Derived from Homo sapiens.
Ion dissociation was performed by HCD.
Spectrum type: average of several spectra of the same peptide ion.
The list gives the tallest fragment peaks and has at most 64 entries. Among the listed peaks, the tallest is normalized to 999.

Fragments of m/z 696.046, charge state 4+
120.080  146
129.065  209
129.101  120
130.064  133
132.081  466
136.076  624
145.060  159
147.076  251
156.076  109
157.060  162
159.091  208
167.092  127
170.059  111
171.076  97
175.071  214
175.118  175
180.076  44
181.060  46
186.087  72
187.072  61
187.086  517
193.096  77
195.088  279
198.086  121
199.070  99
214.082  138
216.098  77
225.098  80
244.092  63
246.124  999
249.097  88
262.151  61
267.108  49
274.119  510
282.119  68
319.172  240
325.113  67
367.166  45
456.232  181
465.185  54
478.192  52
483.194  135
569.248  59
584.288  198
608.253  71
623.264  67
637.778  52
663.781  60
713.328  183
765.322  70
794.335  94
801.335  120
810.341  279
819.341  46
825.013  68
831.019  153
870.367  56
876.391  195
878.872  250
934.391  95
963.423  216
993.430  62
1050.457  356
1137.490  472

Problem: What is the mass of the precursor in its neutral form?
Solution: Mass (neutral) 2780.155 Da, computed as (m/z − 1.00728) × 4.

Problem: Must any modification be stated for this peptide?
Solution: No.

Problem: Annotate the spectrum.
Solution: a2 = 246.124 | imm. Y = 136.076 | b2 = 274.119 | y10 = 1137.490 | y9 = 1050.457 | int(HG) = 195.088 | y16++ = 810.341 | int(SS-CO) = 147.076 | y17++ = 878.872 | y3 = 319.172 | y8 = 963.423 | int(SS) = 175.071 | imm. W = 159.091 | y5 = 584.288 | y7 = 876.391 | y6 = 713.328 | y4 = 456.232 | y1 = 175.118 | int(SS-H2O) = 157.060 | int(SG) = 145.060 | int(HG-CO) = 167.092 | int(QS-H2O) = 198.086 | y16-H2O++ = 801.335 | y18-NH3++ = 934.391 | int(HS) = 225.098 | int(QS) = 216.098 | int(HGS) = 282.119 | y19++ = 993.430 | y2 = 262.151 | y10++ = 569.248 | y17-NH3++ = 870.367 | y11++ = 637.778 | int(TQH) = 367.166

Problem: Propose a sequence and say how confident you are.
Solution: SWQSSGYTQHGSGSGHSSSYEQHGSR (99%)

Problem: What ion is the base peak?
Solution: The identity of the m/z 246.124 peak is a2: the first 2 residues (SW), charge 1+, minus CO.